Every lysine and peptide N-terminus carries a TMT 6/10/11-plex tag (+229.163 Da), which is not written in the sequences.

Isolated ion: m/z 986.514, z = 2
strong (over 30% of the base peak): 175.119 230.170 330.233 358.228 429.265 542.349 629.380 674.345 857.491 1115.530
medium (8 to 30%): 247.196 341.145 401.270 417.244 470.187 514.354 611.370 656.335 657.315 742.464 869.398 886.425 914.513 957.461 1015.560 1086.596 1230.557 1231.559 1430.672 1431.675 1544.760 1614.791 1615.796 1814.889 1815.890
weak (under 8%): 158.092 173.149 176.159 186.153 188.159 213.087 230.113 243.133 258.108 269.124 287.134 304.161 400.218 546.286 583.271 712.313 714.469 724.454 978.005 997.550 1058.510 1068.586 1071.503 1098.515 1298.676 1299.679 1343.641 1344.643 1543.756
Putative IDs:
1) QAISLDGTAPDQELER 99%
PTMs: only the fixed ones | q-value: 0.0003 | Organism: Drosophila melanogaster | Neutral mass: 1971.013 Da | Order not fixed by the main ion series: P10-D11
Ion assignments: 175.119 y1+, 304.161 y2+, 417.244 y3+, 546.286 y4+, 674.345 y5+, 886.425 y7+, 957.461 y8+, 1058.510 y9+, 1115.530 y10+, 1230.557 y11+, 1343.641 y12+, 1430.672 y13+, 1543.756 y14+, 1614.791 y15+, 358.228 b1+, 429.265 b2+, 542.349 b3+, 629.380 b4+, 742.464 b5+, 857.491 b6+, 914.513 b7+, 1015.560 b8+, 1086.596 b9+, 1298.676 b11+, 158.092 y1-NH3+, 287.134 y2-NH3+, 400.218 y3-NH3+, 656.335 y5-H2O+, 657.315 y5-NH3+, 869.398 y7-NH3+, 611.370 b4-H2O+, 724.454 b5-H2O+, 997.550 b8-H2O+, 1068.586 b9-H2O+, 330.233 a1+, 401.270 a2+, 514.354 a3+, 714.469 a5+, 978.005 precursor-NH3++, 213.087 internal-PD, 230.113 internal-GTA, 243.133 internal-EL, 258.108 internal-QE, 341.145 internal-PDQ, 470.187 internal-PDQE, 583.271 internal-PDQEL, 712.313 internal-PDQELE, 230.170 tag ion, 1231.559 y11+ iso1, 1299.679 b11+ iso1, 1344.643 y12+ iso1, 1431.675 y13+ iso1, 1544.760 y14+ iso1, 1615.796 y15+ iso1

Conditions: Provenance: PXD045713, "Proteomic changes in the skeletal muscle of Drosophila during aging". organism=Drosophila melanogaster. Sample details: run type: fraction series; strain: w1118; material: thorax (skeletal muscle), male; mixed conditions: age 1 week and 8 weeks; fraction: 4. Digest: trypsin. Acquisition: HCD on Orbitrap Fusion.